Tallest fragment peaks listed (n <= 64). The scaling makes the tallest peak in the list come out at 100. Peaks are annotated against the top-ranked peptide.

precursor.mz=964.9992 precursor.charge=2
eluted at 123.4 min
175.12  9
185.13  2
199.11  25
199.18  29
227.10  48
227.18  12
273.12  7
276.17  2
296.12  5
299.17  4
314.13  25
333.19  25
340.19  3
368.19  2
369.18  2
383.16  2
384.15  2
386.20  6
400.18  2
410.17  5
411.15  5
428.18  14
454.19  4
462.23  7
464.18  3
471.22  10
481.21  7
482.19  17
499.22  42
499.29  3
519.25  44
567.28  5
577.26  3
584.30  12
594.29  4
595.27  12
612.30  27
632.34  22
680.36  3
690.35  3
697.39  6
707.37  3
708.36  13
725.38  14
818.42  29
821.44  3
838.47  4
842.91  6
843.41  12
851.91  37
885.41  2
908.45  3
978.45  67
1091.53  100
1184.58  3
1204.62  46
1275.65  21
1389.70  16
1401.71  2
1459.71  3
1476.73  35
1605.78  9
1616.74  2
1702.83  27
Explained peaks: 175.12 [y1 +R] | 276.17 [y2 +T] | 333.19 [y3 +G] | 462.23 [y4 +E] | 519.25 [y5 +G] | 632.34 [y6 +L] | 818.42 [y7 +W] | 978.45 [y8 +C[Carbamidomethyl]] | 1091.53 [y9 +L] | 1204.62 [y10 +I] | 1275.65 [y11 +A] | 1389.70 [y12 +N] | 1476.73 [y13 +S] | 1605.78 [y14 +E] | 1702.83 [y15 +P] | 851.91 [y15^2] | 908.45 [y16^2 +L] | 227.18 [b2 +LL] | 725.38 [b7] | 838.47 [b8 +I] | 1459.71 [y13-17] | 842.91 [y15-18^2] | 843.41 [y15-17^2] | 707.37 [b7-18] | 708.36 [b7-17] | 821.44 [b8-17] | 199.18 [a2] | 697.39 [a7] | 185.13 [int(AI)] | 199.11 [int(PE-28)] | 227.10 [int(PE)] | 273.12 [int(SNA)] | 296.12 [int(PES-18)] | 299.17 [int(NAI)] | 314.13 [int(PES)] | 340.19 [int(LPE)] | 386.20 [int(SNAI)] | 428.18 [int(PESN)] | 499.22 [int(PESNA)] | 612.30 [int(PESNAI)]
Candidate: LLPESNAILC[Carbamidomethyl]WLGEGTR [0.99]
Modifications: carbamidomethylation on C10; Calculated mass: 1927.9826 Da; Explained intensity: 87%; Cleavages seen: 16 of 16; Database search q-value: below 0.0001; Protein: Glutathione S-transferase, C-terminal domain (Pden_3618, A1B841); Residues: 62-78; Organism: Paracoccus denitrificans; Measured neutral mass: 1927.984 Da; Order not shown by the fragments: none

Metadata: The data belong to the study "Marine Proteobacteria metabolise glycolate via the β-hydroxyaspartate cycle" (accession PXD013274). The sample was prepared from Paracoccus denitrificans PD1222. Recorded for this sample: strain: PD1222; material: cells; time: mid-exponential phase; extract: SDS lysate, tryptic peptides (SP3). Digestion protease: trypsin. Mass spectrometer used: Q Exactive.